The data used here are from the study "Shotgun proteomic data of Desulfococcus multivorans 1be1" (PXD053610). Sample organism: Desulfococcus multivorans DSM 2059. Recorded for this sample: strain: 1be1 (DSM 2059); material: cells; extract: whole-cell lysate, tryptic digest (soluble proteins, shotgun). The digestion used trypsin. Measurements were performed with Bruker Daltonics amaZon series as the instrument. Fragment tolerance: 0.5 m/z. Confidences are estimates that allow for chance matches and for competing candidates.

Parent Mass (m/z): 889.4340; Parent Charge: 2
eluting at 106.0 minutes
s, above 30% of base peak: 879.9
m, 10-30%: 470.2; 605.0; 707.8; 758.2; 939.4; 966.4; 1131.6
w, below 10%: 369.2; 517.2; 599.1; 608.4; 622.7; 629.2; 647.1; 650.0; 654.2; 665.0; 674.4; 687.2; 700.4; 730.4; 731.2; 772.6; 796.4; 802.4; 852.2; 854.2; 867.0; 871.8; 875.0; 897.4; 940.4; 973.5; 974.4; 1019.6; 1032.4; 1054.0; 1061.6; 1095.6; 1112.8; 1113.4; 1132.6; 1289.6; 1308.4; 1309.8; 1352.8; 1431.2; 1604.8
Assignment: SFEGLIASGSVMETGHR 99%
Chemical formula: C75H120N22O26S | Calculated monoisotopic mass: 1776.8465 Da | Bond coverage: 7 of 16 | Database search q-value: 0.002 | Organism: Desulfococcus multivorans | Order not shown by the fragments: S1-F2, G4-I6, A7-S8, G9-V11, M12-E13, G15-R17
Fragment assignments:
1131.6  y11
707.8  y14^2+
470.2  y4
730.4  y6
973.5  y9
772.6  y15^2+
1132.6  y11 M+1
1113.4  y11-H2O
369.2  y3
700.4  b7-H2O